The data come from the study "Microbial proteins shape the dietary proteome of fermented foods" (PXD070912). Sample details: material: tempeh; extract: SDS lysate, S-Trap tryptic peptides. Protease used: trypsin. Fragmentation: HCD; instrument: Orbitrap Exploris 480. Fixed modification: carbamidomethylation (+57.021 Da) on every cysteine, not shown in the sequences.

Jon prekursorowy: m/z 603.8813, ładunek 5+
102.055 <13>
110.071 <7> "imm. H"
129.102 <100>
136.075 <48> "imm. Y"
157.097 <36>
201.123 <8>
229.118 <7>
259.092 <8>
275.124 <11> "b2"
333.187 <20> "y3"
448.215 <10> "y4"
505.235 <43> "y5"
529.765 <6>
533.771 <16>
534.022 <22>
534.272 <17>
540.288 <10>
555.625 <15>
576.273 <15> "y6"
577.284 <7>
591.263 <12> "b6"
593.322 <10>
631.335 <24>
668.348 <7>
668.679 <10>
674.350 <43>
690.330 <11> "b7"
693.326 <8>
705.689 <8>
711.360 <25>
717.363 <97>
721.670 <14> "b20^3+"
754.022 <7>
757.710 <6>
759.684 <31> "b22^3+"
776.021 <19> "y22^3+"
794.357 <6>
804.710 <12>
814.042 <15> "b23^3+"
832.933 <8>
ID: HHGTTGVYGIDTDRQQHGTTGGYAGDTGR
Probability correct: 90%
Alternative assignments: -
PTMs: none
Elemental formula: C124H187N43O46
Monoisotopic mass: 3014.3615 Da
Mass error: +2.8 ppm
Bond coverage: 9 of 28
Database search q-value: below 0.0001
Residues whose order the peaks leave open: G3-G6, Y8-T20, T27-R29